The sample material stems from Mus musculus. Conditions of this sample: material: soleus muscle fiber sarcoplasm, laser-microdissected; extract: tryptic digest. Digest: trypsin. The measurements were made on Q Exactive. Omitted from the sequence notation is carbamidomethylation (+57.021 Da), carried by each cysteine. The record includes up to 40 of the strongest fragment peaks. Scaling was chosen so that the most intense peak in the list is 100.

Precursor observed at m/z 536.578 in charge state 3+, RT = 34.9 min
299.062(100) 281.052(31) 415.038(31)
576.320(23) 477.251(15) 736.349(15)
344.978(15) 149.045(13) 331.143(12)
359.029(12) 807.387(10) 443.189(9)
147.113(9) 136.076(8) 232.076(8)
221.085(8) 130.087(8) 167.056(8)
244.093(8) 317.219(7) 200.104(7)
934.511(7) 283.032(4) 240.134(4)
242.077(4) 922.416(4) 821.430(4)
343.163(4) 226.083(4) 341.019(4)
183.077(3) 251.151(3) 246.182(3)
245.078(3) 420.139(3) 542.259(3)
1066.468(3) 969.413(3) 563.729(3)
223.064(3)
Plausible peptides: {"AQNEVGSDACVCAVK": "99%"}
Calculated monoisotopic mass: 1606.7079 Da; Share of listed intensity explained: 33%; Source protein: Titin (Ttn, A2ASS6); Observed mass: 1606.712 Da
Annotation: y1-NH3+ 130.087, y1+ 147.113, b2-NH3+ 183.077, b2+ 200.104, y2+ 246.182, y3+ 317.219, internal ACV 331.143, internal NEV 343.163, internal CVC 420.139, b4+ 443.189, y4+ 477.251, b5+ 542.259, y5+ 576.320, y6+ 736.349, y7+ 807.387, y8+ 922.416, y10+ 1066.468